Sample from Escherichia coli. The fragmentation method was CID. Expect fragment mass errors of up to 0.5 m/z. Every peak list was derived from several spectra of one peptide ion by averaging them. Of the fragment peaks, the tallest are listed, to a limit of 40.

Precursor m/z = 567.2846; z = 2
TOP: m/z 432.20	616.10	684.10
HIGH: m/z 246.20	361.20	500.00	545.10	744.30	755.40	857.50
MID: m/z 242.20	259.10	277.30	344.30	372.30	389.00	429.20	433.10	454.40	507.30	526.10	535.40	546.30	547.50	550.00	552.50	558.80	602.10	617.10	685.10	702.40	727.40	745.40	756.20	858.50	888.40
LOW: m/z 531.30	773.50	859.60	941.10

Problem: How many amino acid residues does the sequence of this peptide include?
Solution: 10 residues.

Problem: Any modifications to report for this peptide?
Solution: Yes; oxidation on M2.

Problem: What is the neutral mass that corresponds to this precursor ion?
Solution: 1132.555 Da, from (m/z − 1.00728) × 2.

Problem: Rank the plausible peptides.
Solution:
- EM(+15.99)IQALADAR, 99%

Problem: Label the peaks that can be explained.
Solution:
246.20,y2
259.10,b2-H2O
277.30,b2
361.20,y3
372.30,b3-H2O
429.20,y8^2
432.20,y4
433.10,y4 13C
500.00,b4-H2O
545.10,y5
616.10,y6
617.10,y6 13C
702.40,b6
727.40,y7-NH3
744.30,y7
755.40,b7-H2O
773.50,b7
857.50,y8
858.50,y8 13C
888.40,b8

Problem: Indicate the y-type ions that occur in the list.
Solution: y2, y3, y4, y5, y6, y7 and y8.